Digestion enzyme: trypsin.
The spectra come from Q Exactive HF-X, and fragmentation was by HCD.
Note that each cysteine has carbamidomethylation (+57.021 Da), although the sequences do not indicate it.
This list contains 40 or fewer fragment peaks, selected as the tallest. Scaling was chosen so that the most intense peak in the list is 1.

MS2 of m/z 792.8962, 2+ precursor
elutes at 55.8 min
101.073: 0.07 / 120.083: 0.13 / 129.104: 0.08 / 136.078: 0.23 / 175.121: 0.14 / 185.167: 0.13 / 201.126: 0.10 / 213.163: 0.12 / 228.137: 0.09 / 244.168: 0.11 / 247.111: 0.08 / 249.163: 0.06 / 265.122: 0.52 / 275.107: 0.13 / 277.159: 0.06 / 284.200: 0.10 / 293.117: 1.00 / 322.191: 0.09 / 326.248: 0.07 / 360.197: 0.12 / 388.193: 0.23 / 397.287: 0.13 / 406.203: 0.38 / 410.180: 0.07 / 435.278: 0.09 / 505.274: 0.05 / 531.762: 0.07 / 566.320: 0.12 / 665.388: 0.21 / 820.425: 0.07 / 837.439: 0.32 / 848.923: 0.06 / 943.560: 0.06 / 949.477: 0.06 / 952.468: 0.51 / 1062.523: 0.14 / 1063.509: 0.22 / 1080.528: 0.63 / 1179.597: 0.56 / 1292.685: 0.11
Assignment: EYIVQDGDVMLFR
Chance of being right: 0.90
Theoretical neutral mass: 1583.7654 Da; Error: +7.9 ppm; Explained intensity: 85%; Bonds covered: 10 of 12; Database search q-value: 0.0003; Organism: Carnobacterium maltaromaticum; Order taken from the database: E1-Y2, G7-D8
Identified fragments: {"b2": 293.12, "y9": 1080.53, "y10": 1179.60, "a2": 265.12, "y8": 952.47, "b3": 406.20, "y7": 837.44, "immonium Y": 136.08, "b3-H2O": 388.19, "y9-NH3": 1063.51, "y5": 665.39, "y1": 175.12, "y9-H2O": 1062.52, "immonium F": 120.08, "b2-H2O": 275.11, "internal-IV-CO": 185.17, "internal-IV": 213.16, "y4": 566.32, "y11": 1292.69, "y3": 435.28, "y2": 322.19, "internal-VQ": 228.14, "y9-H2O^2": 531.76, "immonium Q": 101.07, "internal-YI": 277.16, "internal-YI-CO": 249.16, "b4": 505.27}